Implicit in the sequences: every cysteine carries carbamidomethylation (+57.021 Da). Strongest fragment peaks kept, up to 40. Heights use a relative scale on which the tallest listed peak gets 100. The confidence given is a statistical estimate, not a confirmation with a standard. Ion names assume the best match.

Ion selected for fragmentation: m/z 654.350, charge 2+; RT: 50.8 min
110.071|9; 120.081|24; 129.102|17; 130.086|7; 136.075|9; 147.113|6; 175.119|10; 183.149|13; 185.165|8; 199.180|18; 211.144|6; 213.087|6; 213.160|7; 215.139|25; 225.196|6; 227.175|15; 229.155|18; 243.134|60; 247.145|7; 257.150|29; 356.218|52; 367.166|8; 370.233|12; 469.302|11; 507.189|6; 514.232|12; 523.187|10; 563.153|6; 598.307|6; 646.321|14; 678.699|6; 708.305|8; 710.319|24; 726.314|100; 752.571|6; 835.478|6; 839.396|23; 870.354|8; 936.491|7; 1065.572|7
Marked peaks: y1+ +K at 147.11, y3+ +M(+31.99)G at 367.17, y4+ +F at 514.23, y6+ +PD at 726.31, y7+ +I at 839.40, y9+ +LL at 1065.57, b2+ +IE at 243.13, b3+ +L at 356.22, b4+ +L at 469.30, y1-H2O+ at 129.10, y1-NH3+ at 130.09, y6-H2O+ at 708.31, a2+ at 215.14, internal IP-CO at 183.15, internal LL-CO at 199.18, internal IP at 211.14, internal PD at 213.09, internal LL at 227.18, internal PDFM(+31.99) at 523.19, immonium F at 120.08
Suggested sequence: IELLIPDFM(+31.99)GK
Certainty: 90%
Mods: dioxidation on M9 | Formula: C60H98N12O18S | Theoretical neutral mass: 1306.6843 Da | Intensity explained: 68% | Source protein: Lipoyl synthase (lipA, A0A2M8TQ23) | Protein's organism: Prevotella intermedia | Observed mass: 1306.685 Da

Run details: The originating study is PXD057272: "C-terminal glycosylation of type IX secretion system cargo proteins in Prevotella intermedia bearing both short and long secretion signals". The sample analysed here came from Prevotella intermedia ATCC 25611 = DSM 20706. Conditions of this sample: strain: ATCC 25611; medium: brain-heart infusion and tryptic soy broth with hemin, vitamin K and cysteine; time: 24 h growth. Cleavage enzyme: trypsin. Mass spectrometer used: Orbitrap Fusion Lumos.